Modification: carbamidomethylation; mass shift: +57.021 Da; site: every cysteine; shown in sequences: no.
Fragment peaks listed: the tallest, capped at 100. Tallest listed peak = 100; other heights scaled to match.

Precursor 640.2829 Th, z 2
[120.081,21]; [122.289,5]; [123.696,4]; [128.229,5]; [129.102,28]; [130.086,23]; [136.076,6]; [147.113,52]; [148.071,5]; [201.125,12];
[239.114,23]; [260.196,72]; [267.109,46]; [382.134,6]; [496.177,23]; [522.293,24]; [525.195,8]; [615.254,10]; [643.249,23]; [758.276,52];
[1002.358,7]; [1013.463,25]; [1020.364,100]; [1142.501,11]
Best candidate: HEDNFN(deam)FDIK
Confidence: 0.99
Competing matches: none in contention
Molecular formula: C57H78N14O20
Monoisotopic mass: 1278.5517 Da
Mass error: -0.3 ppm
Explained intensity: 94%
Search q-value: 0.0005
Protein match: Fumarylacetoacetase (LOC113499314, A0A7E5W5P6)
Residues: 291-300
Neutral mass: 1278.551 Da
Stretches of unproven order: F7-D8
Annotated peaks:
1020.364	b8
260.196	y2
147.113	y1
758.276	b6
267.109	b2
129.102	y1-18
1013.463	y8
522.293	y4
130.086	y1-17
496.177	b4
239.114	a2
643.249	b5
120.081	immonium F
1142.501	y9
615.254	a5
525.195	FN(deam)FD internal
1002.358	b8-18
382.134	b3

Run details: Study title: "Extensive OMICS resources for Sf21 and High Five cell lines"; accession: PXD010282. The study's record names Spodoptera frugiperda and Trichoplusia ni. Sample details: strain: High Five; material: cells; extract: tryptic peptides, high pH reversed-phase prefractionated; method: MaxQuant Andromeda peak list, HCD FTMS. Digested with trypsin. Fragment m/z values are singly charged equivalents where a charge could be assigned, and as recorded otherwise.